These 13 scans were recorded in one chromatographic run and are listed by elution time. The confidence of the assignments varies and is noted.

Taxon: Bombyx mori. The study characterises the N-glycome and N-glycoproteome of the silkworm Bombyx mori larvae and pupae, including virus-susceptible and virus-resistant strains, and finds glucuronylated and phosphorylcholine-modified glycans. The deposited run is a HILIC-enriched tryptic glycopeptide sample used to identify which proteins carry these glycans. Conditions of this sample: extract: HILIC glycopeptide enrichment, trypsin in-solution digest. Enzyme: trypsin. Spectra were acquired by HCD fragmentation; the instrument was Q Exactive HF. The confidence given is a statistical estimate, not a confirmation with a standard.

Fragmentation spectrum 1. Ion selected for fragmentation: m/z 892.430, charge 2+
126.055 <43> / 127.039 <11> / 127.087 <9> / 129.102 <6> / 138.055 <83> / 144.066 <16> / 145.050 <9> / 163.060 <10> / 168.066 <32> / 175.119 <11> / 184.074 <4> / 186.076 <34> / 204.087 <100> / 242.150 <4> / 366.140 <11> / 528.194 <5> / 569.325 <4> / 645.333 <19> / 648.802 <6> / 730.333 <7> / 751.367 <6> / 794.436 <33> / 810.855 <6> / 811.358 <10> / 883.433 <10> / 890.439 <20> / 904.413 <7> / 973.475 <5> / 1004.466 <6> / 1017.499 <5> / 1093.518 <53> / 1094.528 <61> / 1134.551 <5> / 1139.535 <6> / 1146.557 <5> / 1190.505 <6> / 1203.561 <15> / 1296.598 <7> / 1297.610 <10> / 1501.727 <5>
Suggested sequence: GPQGP(ox)KGEIGSDGP(ox)KGDR (confidence 0.40)
Precursor neutral mass: 1782.845 Da
Matched peaks:
175.12: y1+
645.33: y6+
904.41: y9+
1017.50: y10+
1203.56: y12+
1501.73: y15+
751.37: y15++
1139.54: b12+
127.09: a2+
883.43: parent-H2O++

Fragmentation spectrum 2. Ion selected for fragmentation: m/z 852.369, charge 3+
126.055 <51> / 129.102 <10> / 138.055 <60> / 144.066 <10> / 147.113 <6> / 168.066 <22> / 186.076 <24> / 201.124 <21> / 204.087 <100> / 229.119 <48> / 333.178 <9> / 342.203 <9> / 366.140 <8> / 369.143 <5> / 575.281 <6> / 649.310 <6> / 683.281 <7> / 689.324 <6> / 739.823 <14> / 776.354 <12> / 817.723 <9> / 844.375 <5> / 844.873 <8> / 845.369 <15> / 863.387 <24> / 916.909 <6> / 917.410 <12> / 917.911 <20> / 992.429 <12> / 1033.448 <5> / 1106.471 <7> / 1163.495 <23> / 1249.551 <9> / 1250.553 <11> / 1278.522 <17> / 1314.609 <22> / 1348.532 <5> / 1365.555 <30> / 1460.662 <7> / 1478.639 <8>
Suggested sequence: LTEM(ox)C(cam)APENDKPVSDSDKGC(cam)ER as its M+1 isotope (confidence 0.35) or LTEM(ox)C(cam)APEN(deam)DKPVSDSDKGC(cam)ER (confidence 0.20)
Precursor neutral mass: 2554.085 Da (M+1 peak)
Matched peaks for the leading candidate:
649.31: y5+
1249.55: y11+
689.32: y12++
916.91: y16++
917.41: y16++ M+1
917.91: y16++ M+2
1250.55: y11+ M+1

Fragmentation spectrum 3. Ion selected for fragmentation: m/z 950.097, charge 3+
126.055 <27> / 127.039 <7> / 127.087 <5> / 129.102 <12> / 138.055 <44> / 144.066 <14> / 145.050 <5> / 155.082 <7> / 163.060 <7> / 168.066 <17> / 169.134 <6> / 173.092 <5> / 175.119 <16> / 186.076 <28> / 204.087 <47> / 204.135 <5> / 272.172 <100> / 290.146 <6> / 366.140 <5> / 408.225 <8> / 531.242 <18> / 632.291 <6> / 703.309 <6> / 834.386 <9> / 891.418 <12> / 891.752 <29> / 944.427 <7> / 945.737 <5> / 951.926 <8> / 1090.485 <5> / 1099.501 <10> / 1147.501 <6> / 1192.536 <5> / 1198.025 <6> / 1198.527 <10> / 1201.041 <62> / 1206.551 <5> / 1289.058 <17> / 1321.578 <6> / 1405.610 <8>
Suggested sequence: EAGPVTNGESEQKAEN(deam)GESVTTTPDDGK (confidence 0.85)
Intensity explained: 16% | Precursor neutral mass: 2847.269 Da | Order not fixed by the main ion series: E1-V5, G8-E15, G17-V20, P24-D26, G27-K28
Matched peaks:
204.14: y2+
531.24: y5+
632.29: y6+
834.39: y8+
1206.55: y12+
1321.58: y13+
1090.49: y21++
1147.50: y22++
1198.03: y23++
129.10: y1-H2O+
173.09: a2+
944.43: parent-NH3+++
1198.53: y23++ M+1

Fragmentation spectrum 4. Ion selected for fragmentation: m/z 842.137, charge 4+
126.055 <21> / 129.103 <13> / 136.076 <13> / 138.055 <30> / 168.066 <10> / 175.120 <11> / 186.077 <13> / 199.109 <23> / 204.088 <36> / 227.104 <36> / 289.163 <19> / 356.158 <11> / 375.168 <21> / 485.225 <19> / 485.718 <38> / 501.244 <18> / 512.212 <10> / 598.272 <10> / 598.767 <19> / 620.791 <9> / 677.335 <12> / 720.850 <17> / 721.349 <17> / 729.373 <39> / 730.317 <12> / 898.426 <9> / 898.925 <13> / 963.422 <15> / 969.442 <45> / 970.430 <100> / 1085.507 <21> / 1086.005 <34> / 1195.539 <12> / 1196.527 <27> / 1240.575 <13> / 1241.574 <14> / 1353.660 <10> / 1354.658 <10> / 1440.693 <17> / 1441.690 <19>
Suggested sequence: RPPYSQPGNQDISPGGGSPYNPEPEN(deam)QPDNR (confidence 0.35) or RPPYSQPGNQDISPGGGSPYN(deam)PEPENQPDNR (confidence 0.30) or RPPYSQPGNQDISPGGGSPYNPEPENQ(deam)PDNR (confidence 0.15) or RPPYSQPGNQDISPGGGSPYNPEPENQPDNR as its M+1 isotope (confidence 0.10)
Precursor neutral mass: 3364.519 Da
Matched peaks for the leading candidate:
175.12: y1+
289.16: y2+
501.24: y4+
970.43: y8+
485.72: y8++
1196.53: y10+
598.77: y10++
963.42: y18++
729.37: b6+
1240.58: b11+
620.79: b11++
1353.66: b12+
677.34: b12++
1440.69: b13+
720.85: b13++
898.43: b18++
1085.51: b21++
199.11: int(PE-CO)
227.10: int(PE)
356.16: int(PGGGS)
375.17: int(PYN)
512.21: int(PGNQD)
136.08: immonium Y
721.35: b13++ M+1
898.93: b18++ M+1
1086.01: b21++ M+1
1241.57: b11+ M+1
1354.66: b12+ M+1
1441.69: b13+ M+1

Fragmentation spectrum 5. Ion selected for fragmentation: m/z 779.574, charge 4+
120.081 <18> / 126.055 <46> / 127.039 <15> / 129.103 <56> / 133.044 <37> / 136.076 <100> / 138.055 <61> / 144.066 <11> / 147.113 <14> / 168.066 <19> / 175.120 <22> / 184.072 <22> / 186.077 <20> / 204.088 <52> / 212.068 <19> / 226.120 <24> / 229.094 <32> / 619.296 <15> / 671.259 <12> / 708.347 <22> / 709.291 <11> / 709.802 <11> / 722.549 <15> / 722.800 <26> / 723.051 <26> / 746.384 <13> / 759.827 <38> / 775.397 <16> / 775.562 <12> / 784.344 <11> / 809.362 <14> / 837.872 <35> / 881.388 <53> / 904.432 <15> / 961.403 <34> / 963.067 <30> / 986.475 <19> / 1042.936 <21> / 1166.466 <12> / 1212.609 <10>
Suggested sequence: NNPQGC(cam)LSC(cam)YC(cam)SGVTSEC(cam)HEGVH(cam)YSR (confidence 0.70)
Precursor neutral mass: 3114.267 Da
Matched peaks:
175.12: y1+
619.30: y4+
904.43: y7+
759.83: y12++
809.36: y13++
837.87: y14++
881.39: y15++
961.40: y16++
1042.94: y17++
1166.47: y19++
963.07: y24+++
722.55: y24++++
229.09: b2+
671.26: b6+
784.34: b7+
212.07: b2-NH3+
226.12: int(PQ)
133.04: immonium C(cam)
136.08: immonium Y
722.80: y24++++ M+1
723.05: y24++++ M+2

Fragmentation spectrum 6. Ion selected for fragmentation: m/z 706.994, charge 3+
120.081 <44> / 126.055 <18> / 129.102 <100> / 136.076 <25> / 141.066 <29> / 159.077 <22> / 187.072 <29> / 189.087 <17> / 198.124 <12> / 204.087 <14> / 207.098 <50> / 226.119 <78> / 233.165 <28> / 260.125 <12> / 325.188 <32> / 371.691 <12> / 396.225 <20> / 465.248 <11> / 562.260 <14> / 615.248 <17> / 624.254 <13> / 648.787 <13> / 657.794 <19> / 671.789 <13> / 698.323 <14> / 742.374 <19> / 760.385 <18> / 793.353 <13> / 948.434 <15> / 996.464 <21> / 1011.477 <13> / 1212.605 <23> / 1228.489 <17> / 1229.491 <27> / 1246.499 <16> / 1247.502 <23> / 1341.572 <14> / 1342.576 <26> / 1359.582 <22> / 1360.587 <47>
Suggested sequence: ADETGYHAQGESIPQVASATS (confidence 0.60)
Precursor neutral mass: 2117.960 Da
Matched peaks:
207.10: y2+
760.39: y8+
187.07: b2+
1246.50: b12+
1359.58: b13+
189.09: y2-H2O+
260.13: y3-H2O+
742.37: y8-H2O+
1228.49: b12-H2O+
1341.57: b13-H2O+
948.43: b19-NH3++
159.08: a2+
325.19: int(PQV)
396.23: int(PQVA)
136.08: immonium Y
1247.50: b12+ M+1

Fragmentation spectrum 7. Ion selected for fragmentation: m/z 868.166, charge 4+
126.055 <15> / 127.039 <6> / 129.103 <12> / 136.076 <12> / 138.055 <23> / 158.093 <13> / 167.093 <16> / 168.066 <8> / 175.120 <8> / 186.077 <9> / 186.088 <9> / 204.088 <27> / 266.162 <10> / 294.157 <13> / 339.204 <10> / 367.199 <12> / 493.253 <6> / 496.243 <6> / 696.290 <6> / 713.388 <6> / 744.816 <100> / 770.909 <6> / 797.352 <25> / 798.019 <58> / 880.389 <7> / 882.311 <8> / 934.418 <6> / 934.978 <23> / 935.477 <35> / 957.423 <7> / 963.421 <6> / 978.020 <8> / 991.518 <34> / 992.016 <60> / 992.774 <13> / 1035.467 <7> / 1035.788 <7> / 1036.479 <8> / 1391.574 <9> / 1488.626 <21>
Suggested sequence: H(cam)VQAPVTRPDAPVNNTGGLPPGQNIC(cam)EEC(cam)ER (confidence 0.20) or (cam)-HVQAPVTRPDAPVNNTGGLPPGQNIC(cam)EEC(cam)ER (confidence 0.15)
Precursor neutral mass: 3468.635 Da
Matched peaks for the leading candidate:
175.12: y1+
882.31: y6+
1391.57: y11+
696.29: y11++
1488.63: y12+
744.82: y12++
294.16: b2+
493.25: b4+
713.39: b13++
934.98: b18++
991.52: b19++
158.09: y1-NH3+
167.09: a1+
266.16: a2+
186.09: int(GQ)
935.48: b18++ M+1
992.02: b19++ M+1

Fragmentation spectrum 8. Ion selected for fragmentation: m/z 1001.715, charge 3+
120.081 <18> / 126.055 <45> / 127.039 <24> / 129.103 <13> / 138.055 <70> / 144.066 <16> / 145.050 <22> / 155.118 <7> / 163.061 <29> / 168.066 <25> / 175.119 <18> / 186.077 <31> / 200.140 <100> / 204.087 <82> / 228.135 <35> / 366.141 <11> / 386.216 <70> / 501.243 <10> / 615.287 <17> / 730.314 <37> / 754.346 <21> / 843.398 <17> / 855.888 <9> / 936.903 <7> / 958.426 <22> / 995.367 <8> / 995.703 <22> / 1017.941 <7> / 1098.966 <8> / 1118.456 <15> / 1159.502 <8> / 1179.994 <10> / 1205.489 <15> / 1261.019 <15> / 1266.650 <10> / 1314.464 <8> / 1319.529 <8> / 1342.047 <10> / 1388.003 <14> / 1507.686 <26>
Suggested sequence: LFC(cam)NGEKDC(cam)GDGSDENSC(cam)DIDNDPNR (confidence 0.90)
Intensity explained: 26% | Precursor neutral mass: 3002.123 Da | Order not fixed by the main ion series: L1-E15, P24-N25
Matched peaks:
175.12: y1+
386.22: y3+
501.24: y4+
615.29: y5+
730.31: y6+
843.40: y7+
958.43: y8+
1118.46: y9+
1205.49: y10+
1319.53: y11+
120.08: immonium F

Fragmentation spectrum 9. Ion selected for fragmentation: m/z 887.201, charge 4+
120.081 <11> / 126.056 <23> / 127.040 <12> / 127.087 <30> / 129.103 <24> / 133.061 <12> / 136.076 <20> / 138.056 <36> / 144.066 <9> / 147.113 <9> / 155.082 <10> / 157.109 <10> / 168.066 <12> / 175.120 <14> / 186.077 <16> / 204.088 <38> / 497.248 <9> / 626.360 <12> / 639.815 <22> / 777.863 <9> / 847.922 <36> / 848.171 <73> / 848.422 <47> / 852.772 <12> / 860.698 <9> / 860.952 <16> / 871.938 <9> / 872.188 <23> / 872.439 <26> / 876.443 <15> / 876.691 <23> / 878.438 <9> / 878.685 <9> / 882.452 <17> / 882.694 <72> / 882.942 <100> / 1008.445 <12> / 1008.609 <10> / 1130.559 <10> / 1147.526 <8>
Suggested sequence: RPQDNLRPEGDFQQPEQEEWRPAERPIAR as its M+1 isotope (confidence 0.55)
Precursor neutral mass: 3544.775 Da (M+1 peak)
Matched peaks:
175.12: y1+
626.36: y10++
847.92: y28++++
497.25: b4+
639.82: b11++
1147.53: b19++
157.11: y1-H2O+
882.69: parent-NH3++++
120.08: immonium F
848.17: y28++++ M+1
848.42: y28++++ M+2
882.94: parent-NH3++++ M+1

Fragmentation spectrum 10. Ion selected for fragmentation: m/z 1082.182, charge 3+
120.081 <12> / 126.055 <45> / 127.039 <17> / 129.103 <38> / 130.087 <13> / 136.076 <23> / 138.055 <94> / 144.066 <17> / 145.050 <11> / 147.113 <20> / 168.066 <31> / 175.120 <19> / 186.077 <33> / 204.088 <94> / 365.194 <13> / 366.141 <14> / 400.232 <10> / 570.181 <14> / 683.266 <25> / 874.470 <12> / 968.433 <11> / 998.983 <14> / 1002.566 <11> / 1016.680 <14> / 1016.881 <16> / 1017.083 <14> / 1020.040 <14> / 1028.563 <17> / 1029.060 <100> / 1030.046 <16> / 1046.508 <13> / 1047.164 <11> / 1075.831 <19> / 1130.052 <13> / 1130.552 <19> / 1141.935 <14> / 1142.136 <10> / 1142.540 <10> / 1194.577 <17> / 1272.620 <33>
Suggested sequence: QDNDNIGVEGYNTGYETSNGIKAQETGQLK as its M+1 isotope (confidence 0.40) or QDN(deam)DNIGVEGYNTGYETSNGIKAQETGQLK (confidence 0.10) or QDNDN(deam)IGVEGYNTGYETSNGIKAQETGQLK (confidence 0.05)
Precursor neutral mass: 3243.524 Da (M+1 peak)
Matched peaks for the leading candidate:
147.11: y1+
874.47: y8+
1002.57: y9+
1130.05: y21++
1194.58: y22++
1272.62: y24++
129.10: y1-H2O+
130.09: y1-NH3+
570.18: b5-NH3+
683.27: b6-NH3+
1075.83: parent-H2O+++
136.08: immonium Y
1130.55: y21++ M+1

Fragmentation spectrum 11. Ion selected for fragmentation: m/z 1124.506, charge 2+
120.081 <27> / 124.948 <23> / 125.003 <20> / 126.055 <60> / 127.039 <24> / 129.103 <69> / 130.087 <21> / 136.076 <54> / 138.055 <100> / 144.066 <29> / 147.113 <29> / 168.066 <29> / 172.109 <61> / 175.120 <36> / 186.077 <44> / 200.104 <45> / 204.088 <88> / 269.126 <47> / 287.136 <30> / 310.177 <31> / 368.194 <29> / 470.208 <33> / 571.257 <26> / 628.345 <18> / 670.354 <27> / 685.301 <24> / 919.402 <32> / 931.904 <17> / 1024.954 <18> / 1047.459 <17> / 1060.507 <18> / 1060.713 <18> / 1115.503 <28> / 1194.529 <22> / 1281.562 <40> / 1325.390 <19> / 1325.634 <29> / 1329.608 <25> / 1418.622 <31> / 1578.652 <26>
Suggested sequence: (cam)-AASVGNLC(cam)HSFQSFNTC(cam)YK (confidence 0.65)
Precursor neutral mass: 2246.997 Da
Matched peaks:
147.11: y1+
310.18: y2+
470.21: y3+
571.26: y4+
685.30: y5+
919.40: y7+
1047.46: y8+
1194.53: y9+
1281.56: y10+
1418.62: y11+
1578.65: y12+
931.90: y15++
1024.95: y17++
200.10: b2+
287.14: b3+
670.35: b7+
1329.61: b12+
129.10: y1-H2O+
130.09: y1-NH3+
269.13: b3-H2O+
368.19: b4-H2O+
172.11: a2+
1115.50: parent-H2O++
120.08: immonium F
136.08: immonium Y

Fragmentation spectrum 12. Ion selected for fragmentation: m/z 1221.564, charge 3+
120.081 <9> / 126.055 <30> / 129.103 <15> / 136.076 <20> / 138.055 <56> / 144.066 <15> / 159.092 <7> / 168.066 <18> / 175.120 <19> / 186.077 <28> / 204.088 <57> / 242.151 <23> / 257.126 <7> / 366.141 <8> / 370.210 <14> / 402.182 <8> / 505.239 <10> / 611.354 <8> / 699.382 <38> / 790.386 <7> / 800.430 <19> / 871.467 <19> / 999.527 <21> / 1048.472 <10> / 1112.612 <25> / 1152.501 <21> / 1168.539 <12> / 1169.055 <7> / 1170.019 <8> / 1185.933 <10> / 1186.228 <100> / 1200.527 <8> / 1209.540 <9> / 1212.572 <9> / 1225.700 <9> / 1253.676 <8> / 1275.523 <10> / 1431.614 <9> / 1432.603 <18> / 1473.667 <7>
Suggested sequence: C(cam)VHFGVEAGGGEWC(cam)SAADEAC(cam)GGAILQATPAEQVR as its M+2 isotope (confidence 0.60)
Precursor neutral mass: 3661.670 Da (M+2 peak)
Matched peaks:
175.12: y1+
699.38: y6+
800.43: y7+
871.47: y8+
999.53: y9+
1112.61: y10+
1225.70: y11+
242.15: int(GAI)
120.08: immonium F
159.09: immonium W

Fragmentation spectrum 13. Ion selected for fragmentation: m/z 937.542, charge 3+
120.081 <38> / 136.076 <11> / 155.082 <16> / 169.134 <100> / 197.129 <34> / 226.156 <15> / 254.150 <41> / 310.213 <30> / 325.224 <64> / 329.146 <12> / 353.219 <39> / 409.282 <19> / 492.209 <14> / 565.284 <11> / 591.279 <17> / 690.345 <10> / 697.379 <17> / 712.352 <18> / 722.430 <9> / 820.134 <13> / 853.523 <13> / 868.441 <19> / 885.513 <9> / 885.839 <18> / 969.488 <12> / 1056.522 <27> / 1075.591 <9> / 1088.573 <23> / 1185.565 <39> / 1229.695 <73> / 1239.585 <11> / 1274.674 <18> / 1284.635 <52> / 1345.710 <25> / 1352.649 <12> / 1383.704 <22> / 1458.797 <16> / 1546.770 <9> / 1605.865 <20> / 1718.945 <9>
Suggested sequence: VGPVPVLVMSLLFIASVFMLH(cam)IWGK (confidence 0.35)
Precursor neutral mass: 2809.604 Da
Matched peaks:
697.38: y5+
1088.57: y8+
1274.67: y10+
1345.71: y11+
1458.80: y12+
1605.87: y13+
1718.95: y14+
1229.70: y21++
254.15: b3+
353.22: b4+
226.16: a3+
325.22: a4+
310.21: int(PVL)
409.28: int(VPVL)
120.08: immonium F